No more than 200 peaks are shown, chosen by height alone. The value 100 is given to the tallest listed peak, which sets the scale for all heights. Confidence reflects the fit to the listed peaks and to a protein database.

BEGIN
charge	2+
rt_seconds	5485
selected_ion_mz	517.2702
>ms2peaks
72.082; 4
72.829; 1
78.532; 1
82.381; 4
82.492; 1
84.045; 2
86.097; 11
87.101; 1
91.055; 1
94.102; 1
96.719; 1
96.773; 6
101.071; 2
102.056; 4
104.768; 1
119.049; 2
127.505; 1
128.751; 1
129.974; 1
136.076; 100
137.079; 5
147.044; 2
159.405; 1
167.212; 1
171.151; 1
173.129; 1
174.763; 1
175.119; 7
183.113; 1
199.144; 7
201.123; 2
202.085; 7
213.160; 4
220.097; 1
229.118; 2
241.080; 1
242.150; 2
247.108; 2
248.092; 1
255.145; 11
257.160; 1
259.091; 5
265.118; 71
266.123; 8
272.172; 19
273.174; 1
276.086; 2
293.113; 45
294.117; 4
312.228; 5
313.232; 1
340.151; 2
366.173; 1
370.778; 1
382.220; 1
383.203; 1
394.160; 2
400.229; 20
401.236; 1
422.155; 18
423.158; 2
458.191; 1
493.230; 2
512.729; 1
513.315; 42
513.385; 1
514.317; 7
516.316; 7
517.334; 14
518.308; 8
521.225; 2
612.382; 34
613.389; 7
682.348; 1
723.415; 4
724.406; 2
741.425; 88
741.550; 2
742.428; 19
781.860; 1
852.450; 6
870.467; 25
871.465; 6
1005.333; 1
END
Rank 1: YEQ[+0.9840]VIQPR
Assignment confidence: 99%
Alternatives: none
Modified residues: deamidation on Q3 | Elemental formula: C46H72N12O15 | Precursor error: +1.8 ppm | Intensity explained: 85% | Bonds covered: 7 of 7 | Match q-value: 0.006 | Measured neutral mass: 1032.526 Da
Labelled peaks: 72.082 = Imm-V, 84.045 = Imm-E-H2O, 86.097 = Imm-L/I, 87.101 = Imm-L/I iso1, 101.071 = Imm-Q, 102.056 = Imm-E, 136.076 = Imm-Y, 137.079 = Imm-Y iso1, 175.119 = y1, 201.123 = internal-Q[+0.9840]V-CO, 213.160 = internal-VI, 229.118 = internal-Q[+0.9840]V, 241.080 = internal-EQ[+0.9840]-H2O, 242.150 = internal-IQ, 255.145 = y2-NH3, 257.160 = y4 2+, 259.091 = internal-EQ[+0.9840], 265.118 = a2, 266.123 = a2 iso1, 272.172 = y2, 273.174 = y2 iso1, 293.113 = b2, 294.117 = b2 iso1, 382.220 = y3-H2O, 383.203 = y3-NH3, 394.160 = a3, 400.229 = y3, 401.236 = y3 iso1, 422.155 = b3, 423.158 = b3 iso1, 493.230 = a4, 513.315 = y4, 514.317 = y4 iso1, 521.225 = b4, 612.382 = y5, 613.389 = y5 iso1, 741.425 = y6, 742.428 = y6 iso1, 852.450 = y7-H2O, 870.467 = y7, 871.465 = y7 iso1

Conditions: Conditions of this sample: organism: Synechococcus; treatment: cyanophage infection. Proteins were digested with trypsin. For these measurements the instrument was Q Exactive and fragmentation was done by HCD.